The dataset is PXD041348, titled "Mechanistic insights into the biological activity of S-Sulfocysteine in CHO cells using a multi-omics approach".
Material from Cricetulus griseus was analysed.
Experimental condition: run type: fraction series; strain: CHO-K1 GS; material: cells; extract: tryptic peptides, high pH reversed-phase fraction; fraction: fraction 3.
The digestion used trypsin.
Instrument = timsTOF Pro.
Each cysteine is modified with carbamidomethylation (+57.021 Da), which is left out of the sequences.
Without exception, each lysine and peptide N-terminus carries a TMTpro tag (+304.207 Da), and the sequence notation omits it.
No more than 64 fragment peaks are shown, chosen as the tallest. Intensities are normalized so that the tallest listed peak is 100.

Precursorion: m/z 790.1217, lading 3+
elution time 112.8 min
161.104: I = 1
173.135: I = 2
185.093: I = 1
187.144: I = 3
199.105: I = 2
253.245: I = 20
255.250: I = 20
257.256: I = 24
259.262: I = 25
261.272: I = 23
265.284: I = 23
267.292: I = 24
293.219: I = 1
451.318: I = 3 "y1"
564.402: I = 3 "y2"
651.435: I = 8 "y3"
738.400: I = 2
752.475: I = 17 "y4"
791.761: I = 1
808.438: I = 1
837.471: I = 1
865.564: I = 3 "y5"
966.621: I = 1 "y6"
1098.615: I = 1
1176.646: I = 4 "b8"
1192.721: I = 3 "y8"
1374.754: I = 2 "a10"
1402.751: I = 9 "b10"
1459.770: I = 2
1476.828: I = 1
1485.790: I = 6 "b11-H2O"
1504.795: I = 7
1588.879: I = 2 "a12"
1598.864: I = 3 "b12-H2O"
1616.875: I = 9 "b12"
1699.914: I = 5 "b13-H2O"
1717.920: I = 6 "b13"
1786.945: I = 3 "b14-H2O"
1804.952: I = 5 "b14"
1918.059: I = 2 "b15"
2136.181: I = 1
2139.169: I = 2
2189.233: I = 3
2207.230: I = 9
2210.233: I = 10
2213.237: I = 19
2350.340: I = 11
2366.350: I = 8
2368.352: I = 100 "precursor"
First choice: LRLESEGSPETLTSLK
P(correct): 90%
PTMs: only the fixed ones
Calculated monoisotopic mass: 2367.3506 Da
Mass error: -3.1 ppm
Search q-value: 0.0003
Measured neutral mass: 2367.343 Da